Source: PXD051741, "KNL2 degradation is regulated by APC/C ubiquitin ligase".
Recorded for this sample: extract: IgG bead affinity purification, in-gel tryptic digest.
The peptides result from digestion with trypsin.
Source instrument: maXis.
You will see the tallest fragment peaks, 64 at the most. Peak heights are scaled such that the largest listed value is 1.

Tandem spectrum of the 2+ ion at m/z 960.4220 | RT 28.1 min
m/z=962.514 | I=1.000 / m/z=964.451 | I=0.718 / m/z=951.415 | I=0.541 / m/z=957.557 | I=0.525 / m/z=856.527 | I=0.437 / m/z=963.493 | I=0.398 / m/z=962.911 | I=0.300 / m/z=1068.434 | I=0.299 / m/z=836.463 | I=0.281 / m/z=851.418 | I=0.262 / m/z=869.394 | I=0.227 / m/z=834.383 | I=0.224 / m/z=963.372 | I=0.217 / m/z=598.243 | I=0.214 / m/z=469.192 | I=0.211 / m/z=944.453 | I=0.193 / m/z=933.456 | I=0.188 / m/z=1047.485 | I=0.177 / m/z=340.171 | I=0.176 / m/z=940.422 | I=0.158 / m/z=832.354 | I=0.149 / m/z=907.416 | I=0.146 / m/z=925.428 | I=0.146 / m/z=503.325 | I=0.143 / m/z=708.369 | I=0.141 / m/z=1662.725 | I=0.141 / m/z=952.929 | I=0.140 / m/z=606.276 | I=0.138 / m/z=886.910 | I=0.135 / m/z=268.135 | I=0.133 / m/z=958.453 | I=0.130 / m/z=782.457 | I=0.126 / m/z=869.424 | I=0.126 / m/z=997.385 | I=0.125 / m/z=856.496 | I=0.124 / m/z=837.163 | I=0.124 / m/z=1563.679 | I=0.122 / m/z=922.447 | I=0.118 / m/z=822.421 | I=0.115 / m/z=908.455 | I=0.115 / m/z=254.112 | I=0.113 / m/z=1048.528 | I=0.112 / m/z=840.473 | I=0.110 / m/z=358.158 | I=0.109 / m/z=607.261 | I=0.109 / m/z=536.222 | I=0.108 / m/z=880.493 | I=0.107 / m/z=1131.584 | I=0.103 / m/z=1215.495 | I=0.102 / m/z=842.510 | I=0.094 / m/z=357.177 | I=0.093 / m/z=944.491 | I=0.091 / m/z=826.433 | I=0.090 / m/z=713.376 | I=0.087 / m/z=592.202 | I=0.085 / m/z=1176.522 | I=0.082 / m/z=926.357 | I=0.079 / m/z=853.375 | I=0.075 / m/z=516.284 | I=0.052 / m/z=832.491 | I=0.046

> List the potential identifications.
QEVEEEENVEVESENK
Match probability: 0.99

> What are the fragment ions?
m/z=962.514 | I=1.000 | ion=unknown / m/z=964.451 | I=0.718 | ion=unknown / m/z=951.415 | I=0.541 | ion=parent-H2O++ / m/z=957.557 | I=0.525 | ion=unknown / m/z=856.527 | I=0.437 | ion=unknown / m/z=963.493 | I=0.398 | ion=unknown / m/z=962.911 | I=0.300 | ion=unknown / m/z=1068.434 | I=0.299 | ion=b9-H2O / m/z=836.463 | I=0.281 | ion=unknown / m/z=851.418 | I=0.262 | ion=unknown / m/z=869.394 | I=0.227 | ion=unknown / m/z=834.383 | I=0.224 | ion=y7 / m/z=963.372 | I=0.217 | ion=unknown / m/z=598.243 | I=0.214 | ion=b5-NH3 / m/z=469.192 | I=0.211 | ion=b4-NH3 / m/z=944.453 | I=0.193 | ion=unknown / m/z=933.456 | I=0.188 | ion=y8 / m/z=1047.485 | I=0.177 | ion=y9 / m/z=340.171 | I=0.176 | ion=unknown / m/z=940.422 | I=0.158 | ion=unknown / m/z=832.354 | I=0.149 | ion=unknown / m/z=907.416 | I=0.146 | ion=unknown / m/z=925.428 | I=0.146 | ion=unknown / m/z=503.325 | I=0.143 | ion=unknown / m/z=708.369 | I=0.141 | ion=unknown / m/z=1662.725 | I=0.141 | ion=y14 / m/z=952.929 | I=0.140 | ion=unknown / m/z=606.276 | I=0.138 | ion=y5 / m/z=886.910 | I=0.135 | ion=unknown / m/z=268.135 | I=0.133 | ion=unknown / m/z=958.453 | I=0.130 | ion=unknown / m/z=782.457 | I=0.126 | ion=unknown / m/z=869.424 | I=0.126 | ion=unknown / m/z=997.385 | I=0.125 | ion=unknown / m/z=856.496 | I=0.124 | ion=unknown / m/z=837.163 | I=0.124 | ion=unknown / m/z=1563.679 | I=0.122 | ion=y13 / m/z=922.447 | I=0.118 | ion=unknown / m/z=822.421 | I=0.115 | ion=unknown / m/z=908.455 | I=0.115 | ion=unknown / m/z=254.112 | I=0.113 | ion=unknown / m/z=1048.528 | I=0.112 | ion=unknown / m/z=840.473 | I=0.110 | ion=unknown / m/z=358.158 | I=0.109 | ion=internal EVE / m/z=607.261 | I=0.109 | ion=unknown / m/z=536.222 | I=0.108 | ion=unknown / m/z=880.493 | I=0.107 | ion=unknown / m/z=1131.584 | I=0.103 | ion=unknown / m/z=1215.495 | I=0.102 | ion=b10 / m/z=842.510 | I=0.094 | ion=unknown / m/z=357.177 | I=0.093 | ion=b3 / m/z=944.491 | I=0.091 | ion=unknown / m/z=826.433 | I=0.090 | ion=unknown / m/z=713.376 | I=0.087 | ion=unknown / m/z=592.202 | I=0.085 | ion=unknown / m/z=1176.522 | I=0.082 | ion=y10 / m/z=926.357 | I=0.079 | ion=unknown / m/z=853.375 | I=0.075 | ion=unknown / m/z=516.284 | I=0.052 | ion=unknown / m/z=832.491 | I=0.046 | ion=unknown

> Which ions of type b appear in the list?
b3 and b10.

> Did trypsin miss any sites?
The peptide contains none.

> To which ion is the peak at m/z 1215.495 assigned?
The signal at m/z 1215.495 corresponds to b10, namely the first 10 residues (QEVEEEENVE), charge 1+.